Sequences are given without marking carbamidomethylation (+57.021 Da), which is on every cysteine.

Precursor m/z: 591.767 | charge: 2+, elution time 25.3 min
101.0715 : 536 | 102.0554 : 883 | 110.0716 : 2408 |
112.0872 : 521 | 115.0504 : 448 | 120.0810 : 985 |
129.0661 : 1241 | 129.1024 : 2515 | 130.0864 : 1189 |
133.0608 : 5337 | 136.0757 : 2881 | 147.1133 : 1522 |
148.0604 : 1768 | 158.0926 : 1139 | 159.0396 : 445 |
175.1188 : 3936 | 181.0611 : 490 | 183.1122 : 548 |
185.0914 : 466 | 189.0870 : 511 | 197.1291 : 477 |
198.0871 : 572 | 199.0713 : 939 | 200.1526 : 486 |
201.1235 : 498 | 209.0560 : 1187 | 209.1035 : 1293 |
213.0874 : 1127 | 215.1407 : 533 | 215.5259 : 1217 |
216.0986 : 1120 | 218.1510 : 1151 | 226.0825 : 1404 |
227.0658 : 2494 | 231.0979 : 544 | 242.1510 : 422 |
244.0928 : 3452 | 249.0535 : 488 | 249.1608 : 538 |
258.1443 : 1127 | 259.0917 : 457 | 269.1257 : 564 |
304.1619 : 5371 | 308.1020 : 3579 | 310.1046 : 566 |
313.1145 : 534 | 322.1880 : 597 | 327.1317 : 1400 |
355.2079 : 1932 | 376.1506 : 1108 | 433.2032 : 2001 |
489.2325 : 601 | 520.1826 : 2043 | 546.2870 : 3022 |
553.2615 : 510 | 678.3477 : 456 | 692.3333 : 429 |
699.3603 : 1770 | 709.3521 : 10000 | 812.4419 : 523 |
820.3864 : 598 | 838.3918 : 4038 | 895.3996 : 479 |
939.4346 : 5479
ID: DQTEYLEER (99%)
Modifications: none
Molecular formula: C49H75N13O21
Calculated mass: 1181.5200 Da
Backbone bonds with an ion: 7 of 8
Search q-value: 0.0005
Precursor neutral mass: 1181.519 Da
Peptide ends: one end was not made by the enzyme
Assignments:
  709.35 y_5
  939.43 y_7
  304.16 y_2
  838.39 y_6
  175.12 y_1
  244.09 b_2
  546.29 y_4
  136.08 immonium Y
  227.07 b_2-NH3
  433.20 y_3
  226.08 b_2-H2O
  327.13 b_3-H2O
  158.09 y_1-NH3
  213.09 TE-H2O internal
  216.10 a_2
  102.06 immonium E
  820.39 y_6-H2O
  231.10 TE internal
  101.07 immonium Q
  112.09 immonium R-NH3
  259.09 EE internal

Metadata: This one is from Mus musculus. The proteins underwent trypsin digestion. Data acquired on Q Exactive HF.